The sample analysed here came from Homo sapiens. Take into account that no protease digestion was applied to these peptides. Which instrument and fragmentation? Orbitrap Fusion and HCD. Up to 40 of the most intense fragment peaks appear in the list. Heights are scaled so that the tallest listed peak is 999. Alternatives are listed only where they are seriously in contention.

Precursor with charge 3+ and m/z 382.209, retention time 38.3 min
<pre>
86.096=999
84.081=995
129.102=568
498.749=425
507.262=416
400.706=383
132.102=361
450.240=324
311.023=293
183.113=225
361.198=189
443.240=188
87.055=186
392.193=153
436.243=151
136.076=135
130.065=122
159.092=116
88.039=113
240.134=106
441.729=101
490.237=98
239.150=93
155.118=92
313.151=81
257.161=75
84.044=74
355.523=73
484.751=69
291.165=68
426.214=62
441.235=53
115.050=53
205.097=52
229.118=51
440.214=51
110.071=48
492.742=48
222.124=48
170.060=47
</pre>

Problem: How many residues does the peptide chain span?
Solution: Peptide length = 9 residues.

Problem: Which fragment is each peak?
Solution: 132.102 y1, 257.161 b2, 443.240 b3, 222.124 b3^2, 400.706 b6^2, 450.240 b7^2, 507.262 b8^2, 229.118 y2-NH3, 239.150 b2-H2O, 240.134 b2-NH3, 426.214 b3-NH3, 392.193 b6-NH3^2, 441.235 b7-H2O^2, 441.729 b7-NH3^2, 498.749 b8-NH3^2, 84.044 imm Q-NH3, 84.081 imm K-NH3, 86.096 imm L/I, 87.055 imm N, 88.039 imm D, 159.092 imm W

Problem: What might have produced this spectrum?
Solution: KQWKDNVNL [0.99]

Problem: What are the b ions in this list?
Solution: b2, b3, b6, b7 and b8.

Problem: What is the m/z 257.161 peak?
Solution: m/z 257.161, ion b2, the first 2 residues (KQ), charge 1+.

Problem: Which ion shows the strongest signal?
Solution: m/z 86.096 is identified as imm L/I, representing the immonium ion of leucine or isoleucine.